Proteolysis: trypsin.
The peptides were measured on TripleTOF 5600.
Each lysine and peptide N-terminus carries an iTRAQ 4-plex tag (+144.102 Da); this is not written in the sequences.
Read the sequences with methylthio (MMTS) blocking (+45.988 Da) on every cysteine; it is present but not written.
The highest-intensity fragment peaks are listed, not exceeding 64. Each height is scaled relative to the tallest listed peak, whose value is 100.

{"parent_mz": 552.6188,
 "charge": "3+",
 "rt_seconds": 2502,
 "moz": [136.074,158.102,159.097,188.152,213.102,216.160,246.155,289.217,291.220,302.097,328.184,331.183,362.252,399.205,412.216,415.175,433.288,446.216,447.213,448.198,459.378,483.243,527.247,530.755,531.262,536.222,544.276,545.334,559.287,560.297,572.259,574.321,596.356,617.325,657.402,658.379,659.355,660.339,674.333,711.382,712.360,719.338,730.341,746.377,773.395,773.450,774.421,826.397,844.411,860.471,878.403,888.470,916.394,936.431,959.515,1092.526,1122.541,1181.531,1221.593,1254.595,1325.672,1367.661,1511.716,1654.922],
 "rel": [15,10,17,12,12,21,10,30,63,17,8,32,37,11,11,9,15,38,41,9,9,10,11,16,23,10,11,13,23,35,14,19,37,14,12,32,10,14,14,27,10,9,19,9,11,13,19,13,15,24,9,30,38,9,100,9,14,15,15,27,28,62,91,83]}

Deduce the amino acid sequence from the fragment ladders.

Charge 3+ and m/z 552.6188 put the neutral mass of the precursor at 1654.835 Da.

y ions in order from the C-terminus, measured from water plus a proton (19.018):
y1 291.220: +272.202 = K(+144.10)
y2 362.252: +71.032 = A
y3 433.288: +71.036 = A
y4 596.356: +163.068 = Y
y5 711.382: +115.026 = D
y6 826.397: +115.015 = D
y(n) 1254.595: +428.198 = an unread stretch
How far from the last y ion to MH+? 401.25 = a mass that would fit R + T, after taking off the terminal +144.10

b ions: N-terminus first, starting mass one proton (1.007):
b1 331.183: +330.176 = W with the terminal +144.10
b(n) 617.325: +286.142 = an unread stretch
b(n) 674.333: +57.008 = G

The complement of y 1254.595 lies 71.07 from b 331.183: A
The complement of y 1254.595 lies 215.07 from b 617.325: a mass that would fit N + T, or Q + S
The complement of y 826.397 lies 156.12 from b 674.333: R

Partial sequence: WA<gap 215.07>GRDDYAAK.

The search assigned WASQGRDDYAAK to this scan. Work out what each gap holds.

215.07: SQ, 215.091 by calculation
Whole peptide: calculated 1654.831 Da, measured 1654.835.

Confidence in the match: high
Fragment matches:
  136.074 Y immonium
  291.220 y1
  331.183 b1
  362.252 y2
  433.288 y3
  483.243 y7-NH3++
  530.755 b8++
  596.356 y4
  617.325 b4
  674.333 b5
  711.382 y5
  826.397 y6
  1254.595 y10
  1325.672 y11